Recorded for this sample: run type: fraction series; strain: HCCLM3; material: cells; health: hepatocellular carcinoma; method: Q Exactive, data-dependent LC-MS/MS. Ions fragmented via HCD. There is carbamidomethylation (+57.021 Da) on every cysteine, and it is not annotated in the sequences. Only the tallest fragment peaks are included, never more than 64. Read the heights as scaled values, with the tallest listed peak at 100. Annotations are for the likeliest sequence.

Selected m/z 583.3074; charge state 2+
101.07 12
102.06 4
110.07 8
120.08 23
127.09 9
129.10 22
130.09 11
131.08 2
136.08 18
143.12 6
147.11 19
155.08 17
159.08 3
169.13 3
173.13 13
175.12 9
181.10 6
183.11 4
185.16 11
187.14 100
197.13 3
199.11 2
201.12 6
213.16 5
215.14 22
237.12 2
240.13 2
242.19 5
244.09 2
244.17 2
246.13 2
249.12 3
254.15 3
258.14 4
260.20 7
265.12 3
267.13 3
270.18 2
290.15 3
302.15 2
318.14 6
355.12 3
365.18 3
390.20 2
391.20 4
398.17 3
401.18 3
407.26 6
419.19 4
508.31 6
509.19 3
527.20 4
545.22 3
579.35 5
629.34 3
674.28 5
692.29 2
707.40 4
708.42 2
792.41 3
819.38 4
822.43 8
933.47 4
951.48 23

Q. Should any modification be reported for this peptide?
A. No, there is none to report.

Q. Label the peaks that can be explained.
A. {"147.11": "y1 +K", "260.20": "y2 +I", "407.26": "y3 +F", "508.31": "y4 +T", "579.35": "y5 +A", "707.40": "y6 +Q", "822.43": "y7 +D", "951.48": "y8 +E", "215.14": "b2 +TL", "129.10": "y1-H2O", "130.09": "y1-NH3", "242.19": "y2-H2O", "933.47": "y8-H2O", "197.13": "b2-H2O", "187.14": "a2", "244.09": "DQ internal", "249.12": "TF internal", "101.07": "imm Q", "102.06": "imm E", "120.08": "imm F"}

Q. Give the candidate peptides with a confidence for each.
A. TLEDQATFIK 0.99

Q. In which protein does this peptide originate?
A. Dystroglycan 1 (DAG1, Q14118), residues 784 to 793.